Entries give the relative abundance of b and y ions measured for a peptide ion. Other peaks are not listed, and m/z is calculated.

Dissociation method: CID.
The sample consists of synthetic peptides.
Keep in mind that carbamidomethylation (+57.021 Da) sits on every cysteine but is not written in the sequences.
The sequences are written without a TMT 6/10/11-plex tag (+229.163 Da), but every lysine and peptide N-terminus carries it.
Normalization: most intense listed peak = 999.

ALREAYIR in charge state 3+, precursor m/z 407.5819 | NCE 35
175.119 350 y1+
226.137 40 y3++
261.655 10 y4++
285.700 410 b3++
288.203 170 y2+
301.207 180 b1+
350.221 200 b4++
385.740 160 b5++
414.291 210 b2+
451.266 360 y3+
460.769 60 y7++
467.271 999 b6++
522.303 370 y4+
523.813 779 b7++
570.393 10 b3+
651.346 250 y5+
770.472 10 b5+
933.536 80 b6+

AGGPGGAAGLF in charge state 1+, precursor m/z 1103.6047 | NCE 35
358.229 60 b2+
415.250 110 b3+
512.303 20 b4+
569.324 120 b5+
626.346 310 b6+
689.362 170 y8+
697.383 639 b7+
746.383 100 y9+
768.420 609 b8+
803.405 70 y10+
825.442 749 b9+
938.526 999 b10+

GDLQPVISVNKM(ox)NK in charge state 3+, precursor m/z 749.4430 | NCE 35
402.219 666 b2+
643.361 999 b4+
647.881 333 y7++
704.423 333 y8++
802.484 666 y10++
923.055 333 y12++

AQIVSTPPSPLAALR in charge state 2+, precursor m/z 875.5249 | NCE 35
301.207 70 b1+
429.266 260 b2+
430.277 130 y4+
461.279 10 y9++
542.350 250 b3+
543.361 140 y5+
640.414 60 y6+
641.418 280 b4+
727.446 30 y7+
728.450 200 b5+
824.499 60 y8+
829.498 280 b6+
921.552 999 y9+
1022.599 230 y10+
1023.604 50 b8+
1109.631 460 y11+
1110.636 170 b9+
1208.700 350 y12+
1321.784 120 y13+
1391.810 10 b12+
1449.842 50 y14+
1575.931 20 b14+

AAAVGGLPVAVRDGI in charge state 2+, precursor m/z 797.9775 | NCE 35
301.207 40 b1+
372.244 60 b2+
443.282 100 b3+
542.350 70 b4+
599.371 30 b5+
630.357 10 y6+
646.406 110 b12++
656.393 70 b6+
703.919 999 b13++
732.430 20 b14++
769.477 120 b7+
826.478 60 y8+
866.530 10 b8+
939.562 10 y9+
965.598 30 b9+
996.584 30 y10+
1036.635 30 b10+
1053.605 110 y11+
1135.704 20 b11+
1152.674 50 y12+
1223.711 30 y13+
1294.748 30 y14+

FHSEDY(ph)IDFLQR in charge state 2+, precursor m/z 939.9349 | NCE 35
303.178 30 y2+
377.239 170 b1+
416.262 40 y3+
514.298 160 b2+
544.718 20 b6++
563.330 999 y4+
575.252 50 y8++
601.330 100 b3+
658.773 190 b8++
678.357 140 y5+
683.290 30 y10++
730.372 130 b4+
732.308 80 b9++
751.819 60 y11++
788.850 50 b10++
791.441 90 y6+
845.399 609 b5+
852.879 80 b11++
1034.471 480 y7+
1088.429 80 b6+
1149.498 130 y8+
1201.513 90 b7+
1278.540 20 y9+
1316.540 789 b8+
1365.572 200 y10+
1463.608 50 b9+
1502.631 190 y11+
1576.692 60 b10+
1704.751 90 b11+

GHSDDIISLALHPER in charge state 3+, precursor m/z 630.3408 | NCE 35
201.111 20 y3++
212.629 10 b2++
256.145 20 b3++
269.640 70 y4++
287.192 10 b1+
304.162 40 y2+
313.658 80 b4++
326.182 40 y5++
361.701 40 y6++
371.172 659 b5++
401.214 549 y3+
418.243 70 y7++
424.251 50 b2+
427.714 729 b6++
461.759 90 y8++
484.256 390 b7++
511.283 20 b3+
518.301 999 y9++
527.772 420 b8++
538.273 699 y4+
574.843 529 y10++
584.314 100 b9++
619.833 410 b10++
651.357 480 y5+
676.375 90 b11++
689.870 10 y12++
722.394 589 y6+
741.336 260 b5+
744.904 380 b12++
793.430 20 b13++
835.478 170 y7+
854.421 250 b6+
857.952 170 b14++
922.510 440 y8+
967.505 100 b7+
1035.595 90 y9+
1054.537 20 b8+
1167.621 20 b9+
1238.658 30 b10+
1351.742 90 b11+

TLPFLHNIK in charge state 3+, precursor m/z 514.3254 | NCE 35
331.218 20 b1+
370.734 759 y4++
376.276 549 y1+
427.276 70 y5++
444.302 110 b2+
469.787 709 b6++
489.360 500 y2+
500.811 20 y6++
526.808 739 b7++
549.337 30 y7++
583.350 360 b8++
603.403 999 y3+
605.879 100 y8++
688.423 340 b4+
740.462 130 y4+
801.507 839 b5+
853.546 20 y5+